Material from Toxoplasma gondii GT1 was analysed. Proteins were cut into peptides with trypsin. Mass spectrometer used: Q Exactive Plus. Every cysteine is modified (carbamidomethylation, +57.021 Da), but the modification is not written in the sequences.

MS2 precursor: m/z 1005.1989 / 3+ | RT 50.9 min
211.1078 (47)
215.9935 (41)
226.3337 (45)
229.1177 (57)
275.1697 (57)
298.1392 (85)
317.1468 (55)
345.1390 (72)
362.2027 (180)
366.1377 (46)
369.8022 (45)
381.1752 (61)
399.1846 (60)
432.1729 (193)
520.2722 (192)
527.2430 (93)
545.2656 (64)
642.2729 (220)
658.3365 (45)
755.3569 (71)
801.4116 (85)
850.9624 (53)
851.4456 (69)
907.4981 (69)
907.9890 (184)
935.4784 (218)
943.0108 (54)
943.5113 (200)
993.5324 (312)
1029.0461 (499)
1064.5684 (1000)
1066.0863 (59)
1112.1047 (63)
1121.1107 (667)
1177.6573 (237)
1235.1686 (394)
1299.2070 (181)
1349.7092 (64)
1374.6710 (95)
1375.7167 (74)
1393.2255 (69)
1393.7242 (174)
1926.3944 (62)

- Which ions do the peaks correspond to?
  275.1697 = y2 | 362.2027 = y3 | 520.2722 = y5 | 935.4784 = y9 | 1374.6710 = y13 | 801.4116 = y15++ | 850.9624 = y16++ | 907.4981 = y17++ | 943.0108 = y18++ | 993.5324 = y19++ | 1029.0461 = y20++ | 1064.5684 = y21++ | 1121.1107 = y22++ | 1177.6573 = y23++ | 1235.1686 = y24++ | 1299.2070 = y25++ | 1349.7092 = y26++ | 1393.2255 = y27++ | 229.1177 = b2 | 545.2656 = b5 | 1112.1047 = y22-H2O++ | 211.1078 = b2-H2O | 298.1392 = b3-H2O | 399.1846 = b4-H2O | 527.2430 = b5-H2O | 642.2729 = b6-H2O | 755.3569 = b7-H2O | 317.1468 = int(STQ) | 345.1390 = int(TQD) | 432.1729 = int(STQD) | 1393.7242 = y27++ isotope

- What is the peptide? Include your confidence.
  {"EVSTQDLLAATALVARPQVDTSNLSASQK": "near certain"}

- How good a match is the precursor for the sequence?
  Compared with the calculated m/z (1005.1982), the error amounts to +0.7 ppm.

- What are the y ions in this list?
  y2, y3, y5, y9, y13, y15, y16, y17, y18, y19, y20, y21, y22, y23, y24, y25, y26 and y27.

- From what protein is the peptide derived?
  FUSE-binding protein 2 / KH-type splicing regulatory protein (TGGT1_216670, S7VUJ0), residues 42 to 70.